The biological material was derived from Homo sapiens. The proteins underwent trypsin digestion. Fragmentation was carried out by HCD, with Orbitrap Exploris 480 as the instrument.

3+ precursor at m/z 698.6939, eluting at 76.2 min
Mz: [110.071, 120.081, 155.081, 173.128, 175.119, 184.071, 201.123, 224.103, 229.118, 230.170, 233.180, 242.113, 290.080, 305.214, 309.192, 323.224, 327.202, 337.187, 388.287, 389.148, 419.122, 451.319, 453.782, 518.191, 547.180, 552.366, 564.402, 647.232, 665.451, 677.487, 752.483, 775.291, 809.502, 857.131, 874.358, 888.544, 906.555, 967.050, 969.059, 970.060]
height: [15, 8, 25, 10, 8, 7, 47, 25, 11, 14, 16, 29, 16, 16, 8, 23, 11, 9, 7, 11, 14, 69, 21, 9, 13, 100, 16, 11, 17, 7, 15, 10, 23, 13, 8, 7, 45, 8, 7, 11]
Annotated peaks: y(1) +K[+304.2071] 451.319, y(2) +T 552.366, y(3) +I 665.451, y(4) +S 752.483, y(5) +G 809.502, y(6) +P 906.555, y(6)^2 453.782, b(2) +DI 229.118, b(3) +C[+57.0215] 389.148, b(4) +E 518.191, b(5) +E 647.232, b(6) +Q 775.291, b(7) +V 874.358, y(6)-H2O 888.544, a(2) 201.123, int PG 155.081, int PGS-H2O 224.103, int PGS 242.113, int C[+57.0215]E 290.080, int C[+57.0215]EE 419.122, int C[+57.0215]EEQ 547.180, whole tag 305.214
Best match: DIC[+57.0215]EEQVNSLPGSITK[+304.2071] [confident]
PTMs: carbamidomethylation on C3 and a TMTpro tag on K16
Molecular formula: C82[13C]7H149N21[15N]2O32S
Monoisotopic mass: 2093.0635 Da
Precursor mass error: -1.7 ppm
Share of listed intensity explained: 73%
Cleavages seen: 12 of 15
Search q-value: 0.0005
Organism: Homo sapiens
Measured neutral mass: 2093.060 Da